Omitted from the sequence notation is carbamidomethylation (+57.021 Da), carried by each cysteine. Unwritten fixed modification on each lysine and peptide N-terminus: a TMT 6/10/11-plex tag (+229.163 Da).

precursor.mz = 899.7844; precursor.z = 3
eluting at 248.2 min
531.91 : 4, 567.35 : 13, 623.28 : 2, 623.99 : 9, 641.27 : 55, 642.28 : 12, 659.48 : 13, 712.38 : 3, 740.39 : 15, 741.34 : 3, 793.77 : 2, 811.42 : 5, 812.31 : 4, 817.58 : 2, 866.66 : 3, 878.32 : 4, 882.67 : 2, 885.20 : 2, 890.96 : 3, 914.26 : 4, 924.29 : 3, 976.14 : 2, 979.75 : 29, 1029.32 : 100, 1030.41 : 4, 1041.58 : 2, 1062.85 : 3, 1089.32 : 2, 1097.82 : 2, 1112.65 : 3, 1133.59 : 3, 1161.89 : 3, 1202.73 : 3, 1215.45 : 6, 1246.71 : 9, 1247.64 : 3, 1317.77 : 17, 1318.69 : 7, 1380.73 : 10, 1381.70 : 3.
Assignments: 641.27 -> y6, 740.39 -> y7, 1380.73 -> y13, 1133.59 -> b9, 567.35 -> b9^2+, 1246.71 -> b10, 623.99 -> b10^2+, 1317.77 -> b11, 659.48 -> b11^2+, 866.66 -> b15^2+, 979.75 -> b17^2+, 1029.32 -> b18^2+, 623.28 -> y6-H2O, 642.28 -> y6 iso1, 741.34 -> y7 iso1, 1247.64 -> b10 iso1, 1318.69 -> b11 iso1, 1381.70 -> y13 iso1
Suggested sequence: VTMGGQCVALAPDDSLLVPAGFSY [90%]
Modified residues: only the fixed ones
Theoretical neutral mass: 2696.3393 Da
Precursor error: -2.9 ppm
Explained intensity: 81%
Bond coverage: 6 of 23
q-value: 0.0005
Measured neutral mass: 2696.331 Da

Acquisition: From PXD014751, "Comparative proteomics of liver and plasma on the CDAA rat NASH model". The biological material was derived from Rattus norvegicus. Sample details: strain: Han Wistar (RjHan:WI); time: 12 weeks on diet; diet: CDAA and CSAA animals mixed in one TMT plex. Cleaved with trypsin. These are CID spectra acquired on Orbitrap Fusion Lumos. Fragment tolerance: 0.5 m/z.